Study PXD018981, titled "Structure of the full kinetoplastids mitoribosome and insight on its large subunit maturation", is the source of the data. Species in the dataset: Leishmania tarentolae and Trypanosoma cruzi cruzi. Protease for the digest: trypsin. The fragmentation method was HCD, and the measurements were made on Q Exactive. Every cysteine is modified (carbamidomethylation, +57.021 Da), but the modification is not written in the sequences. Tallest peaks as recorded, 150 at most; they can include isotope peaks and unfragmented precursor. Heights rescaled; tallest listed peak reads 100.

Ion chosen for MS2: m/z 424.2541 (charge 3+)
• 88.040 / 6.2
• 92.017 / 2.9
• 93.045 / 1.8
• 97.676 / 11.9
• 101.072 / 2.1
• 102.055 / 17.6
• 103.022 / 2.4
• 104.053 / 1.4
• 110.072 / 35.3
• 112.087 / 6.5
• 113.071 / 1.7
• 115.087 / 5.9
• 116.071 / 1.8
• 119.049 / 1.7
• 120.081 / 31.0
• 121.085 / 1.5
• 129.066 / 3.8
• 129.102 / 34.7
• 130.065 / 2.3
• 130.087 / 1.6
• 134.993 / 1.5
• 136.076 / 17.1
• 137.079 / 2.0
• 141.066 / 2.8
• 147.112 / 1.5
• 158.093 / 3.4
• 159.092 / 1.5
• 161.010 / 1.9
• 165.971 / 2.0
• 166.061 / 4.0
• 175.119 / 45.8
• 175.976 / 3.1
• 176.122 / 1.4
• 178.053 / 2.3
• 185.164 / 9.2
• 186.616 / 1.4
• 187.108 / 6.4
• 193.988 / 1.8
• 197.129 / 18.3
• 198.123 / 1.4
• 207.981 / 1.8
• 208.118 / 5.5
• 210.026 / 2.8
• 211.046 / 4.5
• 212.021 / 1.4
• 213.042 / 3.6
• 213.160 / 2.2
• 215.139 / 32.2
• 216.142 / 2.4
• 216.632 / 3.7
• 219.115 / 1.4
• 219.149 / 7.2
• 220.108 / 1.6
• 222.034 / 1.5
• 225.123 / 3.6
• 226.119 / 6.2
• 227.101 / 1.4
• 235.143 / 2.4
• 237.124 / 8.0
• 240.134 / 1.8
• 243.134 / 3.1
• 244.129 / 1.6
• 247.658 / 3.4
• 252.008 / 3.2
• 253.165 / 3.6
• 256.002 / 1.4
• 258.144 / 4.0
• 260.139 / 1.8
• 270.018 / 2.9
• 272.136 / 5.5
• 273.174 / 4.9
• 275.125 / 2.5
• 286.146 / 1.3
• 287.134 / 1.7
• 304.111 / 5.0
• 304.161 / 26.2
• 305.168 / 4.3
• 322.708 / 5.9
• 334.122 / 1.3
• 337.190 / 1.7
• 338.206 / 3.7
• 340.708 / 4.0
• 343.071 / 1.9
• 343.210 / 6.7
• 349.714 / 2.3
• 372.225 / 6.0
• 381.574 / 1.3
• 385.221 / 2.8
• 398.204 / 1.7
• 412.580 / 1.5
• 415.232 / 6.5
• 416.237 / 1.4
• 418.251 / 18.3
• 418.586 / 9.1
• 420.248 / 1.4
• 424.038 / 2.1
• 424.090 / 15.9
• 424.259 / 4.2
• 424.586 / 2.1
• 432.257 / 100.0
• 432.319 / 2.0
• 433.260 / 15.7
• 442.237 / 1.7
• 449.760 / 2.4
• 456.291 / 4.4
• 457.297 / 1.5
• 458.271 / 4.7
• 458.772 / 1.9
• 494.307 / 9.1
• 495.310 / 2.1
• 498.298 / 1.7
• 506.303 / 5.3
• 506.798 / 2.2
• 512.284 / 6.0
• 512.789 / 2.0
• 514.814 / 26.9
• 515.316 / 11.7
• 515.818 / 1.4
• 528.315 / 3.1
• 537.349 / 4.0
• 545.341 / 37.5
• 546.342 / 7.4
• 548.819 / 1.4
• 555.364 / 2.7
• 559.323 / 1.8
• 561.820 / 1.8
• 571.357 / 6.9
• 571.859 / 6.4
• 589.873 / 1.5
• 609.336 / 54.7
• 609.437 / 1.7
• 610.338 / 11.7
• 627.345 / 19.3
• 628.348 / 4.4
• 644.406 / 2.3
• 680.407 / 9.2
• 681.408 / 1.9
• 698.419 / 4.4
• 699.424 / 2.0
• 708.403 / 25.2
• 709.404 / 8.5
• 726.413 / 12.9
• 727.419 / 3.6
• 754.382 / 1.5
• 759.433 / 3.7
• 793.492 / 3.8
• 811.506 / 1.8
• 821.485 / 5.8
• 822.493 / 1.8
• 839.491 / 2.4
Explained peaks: [(88.040, "Imm-D"), (102.055, "a1"), (112.087, "Imm-R-NH3"), (158.093, "y1-NH3"), (175.119, "y1"), (176.122, "y1 13C"), (185.164, "int(VI-CO)"), (208.118, "y3-NH3(2+)"), (213.160, "int(VI)"), (215.139, "a2"), (216.142, "a2 13C"), (216.632, "y3(2+)"), (225.123, "b2-H2O"), (240.134, "int(KE-H2O)"), (243.134, "b2"), (247.658, "b4-H2O(2+)"), (258.144, "int(KE)"), (272.136, "int(RD)"), (273.174, "y4(2+)"), (287.134, "y2-NH3"), (304.161, "y2"), (305.168, "y2 13C"), (322.708, "y5(2+)"), (338.206, "b3-H2O"), (385.221, "int(LRD)"), (415.232, "y3-NH3"), (416.237, "y3-NH3 13C"), (418.251, "p-H2O(3+)"), (418.586, "p-H2O(3+) 13C"), (420.248, "b7(2+)"), (432.257, "y3"), (433.260, "y3 13C"), (449.760, "y7-NH3(2+)"), (458.271, "y7(2+)"), (458.772, "y7(2+) 13C"), (494.307, "b4-H2O"), (495.310, "b4-H2O 13C"), (506.303, "y8-NH3(2+)"), (514.814, "y8(2+)"), (515.316, "y8(2+) 13C"), (515.818, "y8(2+) 13C2"), (528.315, "y4-NH3"), (545.341, "y4"), (546.342, "y4 13C"), (548.819, "b9(2+)"), (571.357, "y9(2+)"), (571.859, "y9(2+) 13C"), (609.336, "b5-H2O"), (610.338, "b5-H2O 13C"), (627.345, "b5"), (628.348, "b5 13C"), (644.406, "y5"), (698.419, "a6"), (699.424, "a6 13C"), (708.403, "b6-H2O"), (709.404, "b6-H2O 13C"), (726.413, "b6"), (727.419, "b6 13C"), (759.433, "y6"), (811.506, "a7"), (821.485, "b7-H2O"), (822.493, "b7-H2O 13C"), (839.491, "b7")]
Possible identities:
- ELLRDVIKER, 0.99
Modified residues: none; Formula: C55H99N17O17; Error: -0.0 ppm; Share of listed intensity explained: 63%; Bond coverage: 9 of 9; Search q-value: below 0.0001; Source protein: Dihydrolipoamide acetyltransferase component of pyruvate dehydrogenase complex (LtaPh_0501900, A0A640K9E7); Position in protein: 286-295; Measured neutral mass: 1269.740 Da; Order taken from the database: none